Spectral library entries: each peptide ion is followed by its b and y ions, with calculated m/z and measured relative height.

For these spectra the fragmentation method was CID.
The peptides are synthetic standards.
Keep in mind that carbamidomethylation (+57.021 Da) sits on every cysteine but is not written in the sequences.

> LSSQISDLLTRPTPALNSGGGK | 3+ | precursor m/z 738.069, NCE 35
400.717	5	y9++
416.214	4	b4
499.767	6	y11++
519.252	2	y6
529.298	8	b5
577.817	9	y12++
607.841	7	b11++
616.330	2	b6
628.341	18	y13++
632.336	1	y7
684.883	15	y14++
703.373	1	y8
706.891	6	b13++
741.425	1	y15++
798.939	15	y16++
800.426	14	y9
842.455	100	y17++
844.441	4	b8
898.997	53	y18++
901.474	2	y10
957.525	2	b9
963.026	11	y19++
998.527	25	y11
1006.542	39	y20++
1050.058	14	y21++
1058.573	2	b10
1214.674	3	b11

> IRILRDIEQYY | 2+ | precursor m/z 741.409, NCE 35
270.192	12	b2
326.734	9	b5++
345.145	17	y2
383.277	6	b3
384.248	100	b6++
440.790	9	b7++
473.203	6	y3
496.361	26	b4
505.311	100	b8++
569.341	64	b9++
602.246	2	y4
650.872	58	b10++
652.462	15	b5
684.867	11	y10++
715.330	10	y5
767.489	47	b6
880.573	4	b7
986.458	6	y7
1009.615	9	b8
1099.542	10	y8
1137.674	1	b9
1212.626	33	y9

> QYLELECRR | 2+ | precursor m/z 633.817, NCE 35
292.129	18	b2
310.650	3	y4++
331.220	9	y2
367.192	64	y5++
405.213	24	b3
431.714	16	y6++
488.256	55	y7++
491.251	100	y3
534.256	24	b4
546.761	25	b8++
569.787	21	y8++
620.293	12	y4
647.340	3	b5
733.377	37	y5
776.383	27	b6
862.420	6	y6
936.413	3	b7
975.504	6	y7
1092.514	49	b8

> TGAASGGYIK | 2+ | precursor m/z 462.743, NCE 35
147.113	5	y1
159.076	33	b2
230.114	55	b3
260.197	5	y2
301.151	29	b4
348.190	2	y7++
383.708	9	y8++
388.183	20	b5
412.219	4	y9++
423.260	3	y3
445.204	15	b6
480.282	6	y4
537.303	47	y5
624.335	100	y6
665.289	3	b8
695.372	76	y7
766.409	45	y8
778.373	13	b9
823.431	9	y9

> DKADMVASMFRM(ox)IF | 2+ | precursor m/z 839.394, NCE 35
315.166	3	b3
426.206	1	y3
430.193	9	b4
561.234	6	b5
582.307	7	y4
624.801	3	y10++
626.794	5	b11++
660.302	18	b6
682.314	2	y11++
700.312	29	b12++
729.375	19	y5
731.339	14	b7
756.854	100	b13++
781.880	18	y13++
818.371	6	b8
860.416	8	y6
947.448	26	y7
949.412	8	b9
1018.485	35	y8
1096.480	6	b10
1117.553	14	y9
1248.594	14	y10
1252.581	5	b11
1363.621	9	y11
1434.658	9	y12

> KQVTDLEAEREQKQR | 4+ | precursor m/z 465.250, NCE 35
175.119	2	y1
229.142	1	b4++
280.169	7	y4++
282.163	11	y6+++
303.178	3	y2
343.198	3	b6++
348.856	19	y8+++
356.229	4	b3
391.871	12	y9+++
407.719	3	b7++
422.741	9	y6++
429.565	83	y10+++
431.272	4	y3
433.889	2	b11+++
443.237	2	b8++
457.277	30	b4
487.262	27	y7++
501.590	7	y12+++
507.759	1	b9++
519.274	2	b13+++
522.781	100	y8++
534.613	20	y13+++
559.331	2	y4
561.960	2	b14+++
572.304	82	b5
577.299	20	y14+++
585.809	3	b10++
587.302	91	y9++
643.844	6	y10++
650.331	20	b11++
685.388	17	b6
701.358	8	y11++
714.360	2	b12++
751.882	9	y12++
778.407	1	b13++
814.430	4	b7